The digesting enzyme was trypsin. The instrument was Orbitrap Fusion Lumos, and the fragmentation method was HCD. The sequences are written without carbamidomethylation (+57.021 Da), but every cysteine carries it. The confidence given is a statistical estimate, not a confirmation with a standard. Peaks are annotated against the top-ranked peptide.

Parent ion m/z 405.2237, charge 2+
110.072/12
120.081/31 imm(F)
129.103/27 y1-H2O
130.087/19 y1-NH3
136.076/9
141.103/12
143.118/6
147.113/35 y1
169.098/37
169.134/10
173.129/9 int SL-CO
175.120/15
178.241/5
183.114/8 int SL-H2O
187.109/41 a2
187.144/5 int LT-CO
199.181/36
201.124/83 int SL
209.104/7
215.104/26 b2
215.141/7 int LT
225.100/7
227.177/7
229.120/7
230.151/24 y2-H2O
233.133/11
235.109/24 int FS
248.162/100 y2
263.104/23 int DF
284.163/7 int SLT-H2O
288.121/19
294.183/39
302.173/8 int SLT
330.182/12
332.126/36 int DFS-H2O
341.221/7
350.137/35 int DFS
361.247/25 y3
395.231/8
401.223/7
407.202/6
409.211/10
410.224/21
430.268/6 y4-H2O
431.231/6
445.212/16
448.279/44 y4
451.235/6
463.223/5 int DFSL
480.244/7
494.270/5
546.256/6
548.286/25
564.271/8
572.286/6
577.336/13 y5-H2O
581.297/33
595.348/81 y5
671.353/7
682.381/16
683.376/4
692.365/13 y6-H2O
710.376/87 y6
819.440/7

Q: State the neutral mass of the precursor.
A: In daltons, 808.433, from (m/z − 1.00728) × 2.

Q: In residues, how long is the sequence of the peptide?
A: Peptide length = 7 residues.

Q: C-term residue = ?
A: Residue: lysine (K).

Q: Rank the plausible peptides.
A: VDFSLTK 99%

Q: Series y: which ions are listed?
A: y1, y2, y3, y4, y5 and y6.

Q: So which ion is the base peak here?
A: m/z 248.162 is due to y2, that is, the last 2 residues (TK), charge 1+.

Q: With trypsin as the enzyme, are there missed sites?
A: Missed sites: 0.